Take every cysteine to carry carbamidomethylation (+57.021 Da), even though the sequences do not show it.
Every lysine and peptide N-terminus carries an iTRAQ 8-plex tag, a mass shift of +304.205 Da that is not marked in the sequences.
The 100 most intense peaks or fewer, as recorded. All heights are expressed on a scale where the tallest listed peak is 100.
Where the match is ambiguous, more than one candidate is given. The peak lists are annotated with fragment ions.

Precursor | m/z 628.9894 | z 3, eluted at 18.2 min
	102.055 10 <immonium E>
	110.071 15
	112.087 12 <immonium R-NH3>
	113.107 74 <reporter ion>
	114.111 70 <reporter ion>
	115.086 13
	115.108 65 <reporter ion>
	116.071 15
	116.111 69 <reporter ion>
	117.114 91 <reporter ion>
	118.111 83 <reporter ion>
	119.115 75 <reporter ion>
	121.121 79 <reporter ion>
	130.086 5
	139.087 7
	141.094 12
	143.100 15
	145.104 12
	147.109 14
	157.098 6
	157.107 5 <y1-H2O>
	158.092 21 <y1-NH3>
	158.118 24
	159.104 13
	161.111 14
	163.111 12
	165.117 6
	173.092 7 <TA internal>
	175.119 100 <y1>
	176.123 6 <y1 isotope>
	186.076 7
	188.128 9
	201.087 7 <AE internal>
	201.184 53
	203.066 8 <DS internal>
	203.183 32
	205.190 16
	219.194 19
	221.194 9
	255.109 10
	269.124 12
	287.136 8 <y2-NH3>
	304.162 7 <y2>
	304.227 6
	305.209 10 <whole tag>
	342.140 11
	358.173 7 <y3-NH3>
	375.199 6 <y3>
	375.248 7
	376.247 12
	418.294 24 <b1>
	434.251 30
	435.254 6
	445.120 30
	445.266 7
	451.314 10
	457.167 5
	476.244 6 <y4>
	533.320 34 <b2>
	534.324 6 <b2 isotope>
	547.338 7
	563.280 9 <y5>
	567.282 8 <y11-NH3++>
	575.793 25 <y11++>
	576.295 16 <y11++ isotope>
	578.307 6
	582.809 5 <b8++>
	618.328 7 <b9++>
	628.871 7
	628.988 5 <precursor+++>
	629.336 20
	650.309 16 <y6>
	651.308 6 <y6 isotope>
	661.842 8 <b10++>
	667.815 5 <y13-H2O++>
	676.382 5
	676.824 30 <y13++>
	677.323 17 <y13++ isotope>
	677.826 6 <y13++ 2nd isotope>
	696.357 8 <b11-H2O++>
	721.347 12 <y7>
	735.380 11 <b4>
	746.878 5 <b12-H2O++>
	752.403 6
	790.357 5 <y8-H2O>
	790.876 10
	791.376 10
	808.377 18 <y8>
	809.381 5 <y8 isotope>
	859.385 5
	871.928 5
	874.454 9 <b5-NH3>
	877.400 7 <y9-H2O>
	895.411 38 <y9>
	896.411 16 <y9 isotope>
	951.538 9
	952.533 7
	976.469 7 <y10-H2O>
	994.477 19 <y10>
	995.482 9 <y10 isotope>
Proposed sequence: LDSDRVSSASSTAER (prob. 99%)
Elemental formula: C68[13C]7H129N24[15N]O31
Precursor error: -1.5 ppm
Explained intensity: 68%
Cleavages seen: 13 of 14
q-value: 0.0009
Residues the ladder does not order: S3-D4

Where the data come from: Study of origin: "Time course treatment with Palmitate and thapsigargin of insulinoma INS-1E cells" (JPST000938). The sample derives from Rattus rattus. Conditions of this sample: material: INS-1E insulinoma cells; strain: INS-1E. Enzymatic digestion was performed using trypsin. The fragmentation method was HCD, and the measurements were made on LTQ Orbitrap Velos.